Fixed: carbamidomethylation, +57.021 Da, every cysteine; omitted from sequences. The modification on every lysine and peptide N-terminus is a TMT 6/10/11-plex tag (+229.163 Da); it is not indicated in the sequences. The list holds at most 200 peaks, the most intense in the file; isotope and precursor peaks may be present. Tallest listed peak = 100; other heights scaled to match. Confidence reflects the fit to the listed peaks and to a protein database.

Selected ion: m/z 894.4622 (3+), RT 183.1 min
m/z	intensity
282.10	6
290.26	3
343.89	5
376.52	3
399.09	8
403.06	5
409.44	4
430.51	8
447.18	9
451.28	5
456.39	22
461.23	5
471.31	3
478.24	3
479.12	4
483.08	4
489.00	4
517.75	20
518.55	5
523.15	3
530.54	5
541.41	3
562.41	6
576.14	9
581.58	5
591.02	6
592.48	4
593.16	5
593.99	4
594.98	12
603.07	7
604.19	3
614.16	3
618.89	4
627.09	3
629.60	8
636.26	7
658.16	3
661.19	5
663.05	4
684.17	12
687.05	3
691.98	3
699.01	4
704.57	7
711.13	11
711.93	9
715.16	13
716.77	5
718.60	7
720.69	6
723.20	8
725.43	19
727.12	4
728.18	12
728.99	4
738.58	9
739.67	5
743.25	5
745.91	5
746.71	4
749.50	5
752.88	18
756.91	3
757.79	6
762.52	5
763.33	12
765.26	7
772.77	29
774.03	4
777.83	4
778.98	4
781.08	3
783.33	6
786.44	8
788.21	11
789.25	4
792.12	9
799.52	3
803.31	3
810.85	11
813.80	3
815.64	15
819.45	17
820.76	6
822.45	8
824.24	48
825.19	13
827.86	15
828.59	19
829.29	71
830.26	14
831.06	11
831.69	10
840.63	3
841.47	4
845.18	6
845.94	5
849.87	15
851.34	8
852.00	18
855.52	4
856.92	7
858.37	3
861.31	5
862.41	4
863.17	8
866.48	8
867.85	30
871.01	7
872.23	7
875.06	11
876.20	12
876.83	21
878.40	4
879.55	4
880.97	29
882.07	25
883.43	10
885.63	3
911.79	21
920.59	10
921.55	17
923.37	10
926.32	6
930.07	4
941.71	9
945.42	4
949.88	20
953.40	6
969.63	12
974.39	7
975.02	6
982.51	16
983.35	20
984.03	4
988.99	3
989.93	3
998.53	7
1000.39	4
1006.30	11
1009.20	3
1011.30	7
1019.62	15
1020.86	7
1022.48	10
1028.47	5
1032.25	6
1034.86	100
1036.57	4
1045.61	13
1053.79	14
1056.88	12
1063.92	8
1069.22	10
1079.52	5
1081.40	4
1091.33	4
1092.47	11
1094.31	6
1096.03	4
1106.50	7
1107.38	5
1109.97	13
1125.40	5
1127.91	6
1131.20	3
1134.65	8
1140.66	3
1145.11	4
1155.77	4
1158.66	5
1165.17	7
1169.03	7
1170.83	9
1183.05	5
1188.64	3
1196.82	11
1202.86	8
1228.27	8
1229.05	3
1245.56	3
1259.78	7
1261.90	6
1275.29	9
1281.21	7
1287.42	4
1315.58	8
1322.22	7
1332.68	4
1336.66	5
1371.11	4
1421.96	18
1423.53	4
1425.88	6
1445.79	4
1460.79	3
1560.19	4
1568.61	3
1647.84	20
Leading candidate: SLFDSAALPEPFASGLMDSLIDR
Confidence: good
PTMs: only the fixed ones | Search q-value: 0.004 | Source protein: Trafficking protein particle complex subunit 8 (PAPYR_5739, A0ABQ8UJE2) | Organism: Paratrimastix pyriformis | Residues the ladder does not order: S1-A7, P9-F12, A13-S14, G15-M17, D18-I21, D22-R23
Fragment assignments: b8 at 1034.86 | y15²⁺ at 824.24 | y16²⁺ at 880.97 | y15 at 1647.84 | b12²⁺ at 752.88 | b7 at 921.55 | b17²⁺ at 982.51 | y15-H2O²⁺ at 815.64 | y9 at 1019.62 | b21²⁺ at 1196.82 | y2 at 290.26

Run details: The sample was sourced from Paratrimastix pyriformis. Sample conditions: material: cells; tmt channels: differential centrifugation subcellular fractions (LOPIT). The protease here was trypsin. Instrument: Orbitrap Fusion (fragmentation by CID). MS2 resolution: low (0.5 m/z tolerance).